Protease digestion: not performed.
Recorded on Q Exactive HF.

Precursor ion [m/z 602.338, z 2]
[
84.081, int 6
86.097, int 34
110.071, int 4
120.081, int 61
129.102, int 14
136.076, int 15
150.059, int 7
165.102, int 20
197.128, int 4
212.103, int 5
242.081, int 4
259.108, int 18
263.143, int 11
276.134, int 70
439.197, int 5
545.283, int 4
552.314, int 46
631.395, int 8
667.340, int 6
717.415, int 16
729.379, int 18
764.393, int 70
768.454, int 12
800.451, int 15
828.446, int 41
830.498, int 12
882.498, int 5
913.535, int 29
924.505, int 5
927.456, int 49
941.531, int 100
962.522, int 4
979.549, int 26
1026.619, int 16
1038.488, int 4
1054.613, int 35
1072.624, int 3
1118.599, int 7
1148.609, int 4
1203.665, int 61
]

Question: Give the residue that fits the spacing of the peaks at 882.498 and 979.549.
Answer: The residue mass of proline (P) is 97.053, which matches the gap of 97.051.

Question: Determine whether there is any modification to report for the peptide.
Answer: Yes, list cyclisation to pyroglutamate on the N-terminus.

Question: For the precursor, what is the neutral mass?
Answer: The calculation (m/z − 1.00728) × 2 returns 1202.661 Da.

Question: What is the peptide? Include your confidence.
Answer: {"[-17.0265]-QLPNHRVLIM": "99%"}

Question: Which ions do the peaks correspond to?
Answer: 150.059 is y1 +M; 263.143 is y2 +I; 631.395 is y5 +RVL; 768.454 is y6 +H; 882.498 is y7 +N; 979.549 is y8 +P; 729.379 is b6; 828.446 is b7 +V; 941.531 is b8 +L; 1054.613 is b9 +I; 962.522 is y8-NH3; 924.505 is b8-NH3; 197.128 is a2; 800.451 is a7; 913.535 is a8; 1026.619 is a9; 1203.665 is parent; 717.415 is PNHRVL internal; 86.097 is immonium L/I; 110.071 is immonium H

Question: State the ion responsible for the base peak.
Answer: At m/z 941.531: b8, corresponding to the first 8 residues (QLPNHRVL), charge 1+.

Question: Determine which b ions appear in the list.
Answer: b6, b7, b8 and b9.